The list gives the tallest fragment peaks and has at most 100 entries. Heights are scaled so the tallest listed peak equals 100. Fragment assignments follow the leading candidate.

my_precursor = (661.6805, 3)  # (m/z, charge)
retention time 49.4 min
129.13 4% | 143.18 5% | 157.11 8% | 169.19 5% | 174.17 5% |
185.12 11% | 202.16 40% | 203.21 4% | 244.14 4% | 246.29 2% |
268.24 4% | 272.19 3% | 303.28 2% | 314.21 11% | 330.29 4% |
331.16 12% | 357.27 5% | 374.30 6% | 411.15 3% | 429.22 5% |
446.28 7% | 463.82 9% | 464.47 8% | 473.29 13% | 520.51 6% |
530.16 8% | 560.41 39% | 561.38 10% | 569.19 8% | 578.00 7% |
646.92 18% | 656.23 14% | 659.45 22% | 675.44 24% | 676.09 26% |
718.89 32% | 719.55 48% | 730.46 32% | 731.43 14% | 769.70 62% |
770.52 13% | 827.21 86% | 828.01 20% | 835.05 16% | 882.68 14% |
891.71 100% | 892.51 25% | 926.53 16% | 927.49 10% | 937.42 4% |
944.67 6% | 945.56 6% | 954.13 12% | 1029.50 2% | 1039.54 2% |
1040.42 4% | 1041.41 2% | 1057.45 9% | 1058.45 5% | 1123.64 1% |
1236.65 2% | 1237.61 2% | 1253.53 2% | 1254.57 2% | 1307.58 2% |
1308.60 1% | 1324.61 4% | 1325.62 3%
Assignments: 246.29 -> y2 +AR, 374.30 -> y3 +Q, 473.29 -> y4 +V, 560.41 -> y5 +S, 659.45 -> y6 +V, 330.29 -> y6^2, 730.46 -> y7 +A, 926.53 -> y9 +PV, 646.92 -> y12^2 +PRL, 675.44 -> y13^2 +G, 718.89 -> y14^2 +S, 769.70 -> y15^2 +T, 827.21 -> y16^2 +D, 891.71 -> y17^2 +E, 202.16 -> b2 +SN, 331.16 -> b3 +E, 446.28 -> b4 +D, 1057.45 -> b10, 578.00 -> b11^2 +P, 1324.61 -> b13 +VA, 157.11 -> y1-H2O, 357.27 -> y3-NH3, 882.68 -> y17-H2O^2, 185.12 -> b2-NH3, 314.21 -> b3-NH3, 429.22 -> b4-NH3, 530.16 -> b5-NH3, 1236.65 -> b12-NH3, 174.17 -> a2, 303.28 -> a3, 463.82 -> y9^2 or b9-H2O^2, 561.38 -> y5 13C, 731.43 -> y7 13C, 927.49 -> y9 13C, 1058.45 -> b10 13C, 1325.62 -> b13 13C
Rank 1: SNEDTSGPRLPVAVSVQAR (very strong)
Calculated mass: 1982.0181 Da | Error: +0.8 ppm | Matched intensity: 71% | Protein: NAC-alpha domain-containing protein 1 (Nacad, Q5SWP3) | Measured neutral mass: 1982.020 Da

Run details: The analysed material came from Mus musculus. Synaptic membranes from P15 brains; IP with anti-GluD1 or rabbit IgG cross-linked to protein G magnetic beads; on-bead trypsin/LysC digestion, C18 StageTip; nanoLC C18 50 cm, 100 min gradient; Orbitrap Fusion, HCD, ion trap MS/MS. Sample conditions: strain: Swiss; material: brain synaptic membrane fraction; time: postnatal day 15; extract: immunoprecipitation, on-bead tryptic digest. For digestion, trypsin was used. Spectra were recorded on Orbitrap Fusion Lumos using HCD fragmentation. Low-resolution MS/MS; allow 0.5 m/z on fragment masses.